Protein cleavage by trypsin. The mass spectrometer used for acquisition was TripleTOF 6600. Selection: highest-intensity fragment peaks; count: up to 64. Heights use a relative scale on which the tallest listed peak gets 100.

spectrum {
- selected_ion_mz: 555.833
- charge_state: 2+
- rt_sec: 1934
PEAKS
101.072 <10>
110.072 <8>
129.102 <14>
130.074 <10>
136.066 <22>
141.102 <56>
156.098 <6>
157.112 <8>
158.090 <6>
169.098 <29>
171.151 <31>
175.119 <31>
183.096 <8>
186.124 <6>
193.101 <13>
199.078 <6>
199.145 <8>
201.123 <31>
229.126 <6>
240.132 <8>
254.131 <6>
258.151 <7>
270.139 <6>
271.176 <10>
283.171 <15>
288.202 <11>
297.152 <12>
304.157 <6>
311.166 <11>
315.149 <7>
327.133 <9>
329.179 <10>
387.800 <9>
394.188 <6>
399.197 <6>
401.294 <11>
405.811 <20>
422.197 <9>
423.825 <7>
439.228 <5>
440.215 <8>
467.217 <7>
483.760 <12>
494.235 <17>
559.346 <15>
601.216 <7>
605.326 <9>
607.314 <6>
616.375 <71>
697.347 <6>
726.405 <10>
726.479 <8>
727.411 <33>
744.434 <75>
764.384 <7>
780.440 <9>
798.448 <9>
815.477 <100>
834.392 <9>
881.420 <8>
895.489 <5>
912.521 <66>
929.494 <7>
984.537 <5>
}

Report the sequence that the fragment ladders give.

Taking the precursor at m/z 555.833 with its charge of 2+, we get a neutral mass of 1109.651 Da.

y series | from C-terminus | start H2O + H+ (19.018):
y1 175.119: +156.101 = R
y2 288.202: +113.083 = L/I
y3 401.294: +113.092 = L/I
y5 559.346: +158.052 = a gap that could be A + S, or G + T
y6 616.375: +57.029 = G
y7 744.434: +128.059 = Q
y8 815.477: +71.043 = A
y9 912.521: +97.044 = P
Remaining mass between the last y ion and MH+: 198.14 = tentatively V + V

That gives {198.14}PAQG{158.052}LLR; these steps do not settle the rest. L = Leu or Ile.

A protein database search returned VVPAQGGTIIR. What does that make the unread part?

The gap of 198.14 is VV, calculated 198.137.
The gap of 158.052 is GT, calculated 158.069.
Whole peptide: calculated 1109.656 Da, measured 1109.651.

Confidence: 0.99
Assigned peaks: {"175.119": "y1", "288.202": "y2", "401.294": "y3", "559.346": "y5", "616.375": "y6", "744.434": "y7", "815.477": "y8", "912.521": "y9", "199.145": "b2", "158.090": "y1-NH3", "271.176": "y2-NH3", "727.411": "y7-NH3", "798.448": "y8-NH3", "895.489": "y9-NH3", "171.151": "a2", "141.102": "int(PA-CO)", "169.098": "int(PA)", "297.152": "int(PAQ)", "329.179": "int(GGTI)"}